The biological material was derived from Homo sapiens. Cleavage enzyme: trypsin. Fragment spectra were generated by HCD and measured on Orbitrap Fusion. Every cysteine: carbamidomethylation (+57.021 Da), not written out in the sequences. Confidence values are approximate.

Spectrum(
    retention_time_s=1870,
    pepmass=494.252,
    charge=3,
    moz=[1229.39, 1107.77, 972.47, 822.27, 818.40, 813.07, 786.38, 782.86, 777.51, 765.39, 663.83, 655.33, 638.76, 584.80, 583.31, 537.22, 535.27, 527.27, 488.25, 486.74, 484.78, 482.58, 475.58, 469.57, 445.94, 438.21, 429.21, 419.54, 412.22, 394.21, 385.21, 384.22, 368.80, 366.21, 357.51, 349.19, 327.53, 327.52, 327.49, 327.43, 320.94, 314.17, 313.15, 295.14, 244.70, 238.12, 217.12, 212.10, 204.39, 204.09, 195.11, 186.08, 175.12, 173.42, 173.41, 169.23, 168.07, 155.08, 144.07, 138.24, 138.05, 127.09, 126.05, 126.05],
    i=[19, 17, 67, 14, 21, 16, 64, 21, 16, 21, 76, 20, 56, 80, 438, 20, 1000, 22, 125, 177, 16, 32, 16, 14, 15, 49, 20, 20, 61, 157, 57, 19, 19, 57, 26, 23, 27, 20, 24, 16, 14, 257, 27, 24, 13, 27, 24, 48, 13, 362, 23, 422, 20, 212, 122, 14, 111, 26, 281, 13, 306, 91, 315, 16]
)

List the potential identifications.
GPGTVPPGPGHSHQR [99%]

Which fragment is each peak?
535.27 y10++
486.74 y9++
394.21 b5-H2O
488.25 prec-H2O+++
127.09 a2
584.80 y11++
663.83 y13++
972.47 y9
412.22 b5
438.21 y8++
212.10 b3
313.15 b4
155.08 b2
295.14 b4-H2O
349.19 int(PPGP)
527.27 y4
818.40 y7
429.21 y8-H2O++
175.12 y1
384.22 a5

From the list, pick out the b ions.
b2, b3, b4 and b5.